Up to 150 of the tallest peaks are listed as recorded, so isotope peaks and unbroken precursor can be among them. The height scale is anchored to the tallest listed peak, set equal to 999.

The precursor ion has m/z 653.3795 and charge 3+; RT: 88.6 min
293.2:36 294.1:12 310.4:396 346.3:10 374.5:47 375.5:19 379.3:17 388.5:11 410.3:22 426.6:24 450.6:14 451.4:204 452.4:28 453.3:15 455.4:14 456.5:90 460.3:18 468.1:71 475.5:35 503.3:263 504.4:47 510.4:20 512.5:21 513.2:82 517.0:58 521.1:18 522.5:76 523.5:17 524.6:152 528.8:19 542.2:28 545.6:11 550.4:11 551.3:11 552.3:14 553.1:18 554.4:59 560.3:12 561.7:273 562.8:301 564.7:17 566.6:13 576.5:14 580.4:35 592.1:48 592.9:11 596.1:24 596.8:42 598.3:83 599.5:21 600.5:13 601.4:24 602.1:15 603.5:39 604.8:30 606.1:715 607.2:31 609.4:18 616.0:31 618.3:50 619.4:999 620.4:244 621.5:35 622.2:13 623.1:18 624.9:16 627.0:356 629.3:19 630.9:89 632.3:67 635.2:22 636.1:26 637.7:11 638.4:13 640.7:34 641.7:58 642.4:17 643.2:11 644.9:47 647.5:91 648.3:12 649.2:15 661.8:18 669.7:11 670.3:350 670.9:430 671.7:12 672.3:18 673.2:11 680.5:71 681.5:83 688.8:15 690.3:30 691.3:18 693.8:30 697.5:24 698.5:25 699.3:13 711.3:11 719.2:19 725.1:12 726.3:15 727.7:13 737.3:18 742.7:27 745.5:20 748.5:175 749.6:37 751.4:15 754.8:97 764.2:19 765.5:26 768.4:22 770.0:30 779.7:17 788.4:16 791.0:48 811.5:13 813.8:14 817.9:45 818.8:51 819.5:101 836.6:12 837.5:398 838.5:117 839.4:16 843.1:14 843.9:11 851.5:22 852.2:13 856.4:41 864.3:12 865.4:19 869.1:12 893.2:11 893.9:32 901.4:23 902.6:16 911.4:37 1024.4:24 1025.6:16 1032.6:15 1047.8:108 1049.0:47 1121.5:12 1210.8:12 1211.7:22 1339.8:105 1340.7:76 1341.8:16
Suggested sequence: [+304.2071]-AVGASFPLYEPAK[+304.2071], very high
Formula: C80[13C]14H146N16[15N]4O24; Precursor error: -0.2 ppm; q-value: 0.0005; Taxon: Homo sapiens; Neutral mass: 1957.117 Da; Residues whose order the peaks leave open: A1-V2, G3-A4, S5-F6
Ions assigned: 451.4 y1 +K[+304.2071], 522.5 y2 +A, 619.4 y3 +P, 310.4 y3 2+, 748.5 y4 +E, 456.5 y5 2+ +Y, 513.2 y6 2+ +L, 561.7 y7 2+ +P, 475.5 b2 +[+304.2071]-AV, 603.5 b4 +GA, 837.5 b6 +SF, 1047.8 b8 +PL, 524.6 b8 2+, 606.1 b9 2+ +Y, 1339.8 b10 +E, 670.3 b10 2+, 754.8 b12 2+ +PA, 601.4 y3-H2O, 819.5 b6-H2O, 647.5 parent-H2O 3+, 452.4 y1 13C, 523.5 y2 13C, 620.4 y3 13C, 749.6 y4 13C, 838.5 b6 13C, 1049.0 b8 13C, 1340.7 b10 13C

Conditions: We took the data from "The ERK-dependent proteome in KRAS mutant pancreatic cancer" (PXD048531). Biological source: Homo sapiens. Recorded for this sample: material: cultured cells; health: pancreatic ductal adenocarcinoma (KRAS mutant); extract: total peptides (global proteome); multiplexed conditions: SCH772984 1 uM vs vehicle (DMSO), 1 h and 24 h; fraction: 15. Proteins were proteolysed with trypsin. The peptide ions were fragmented by CID; the mass spectrometer was Orbitrap Fusion Lumos. Low-resolution MS/MS; allow 0.5 m/z on fragment masses.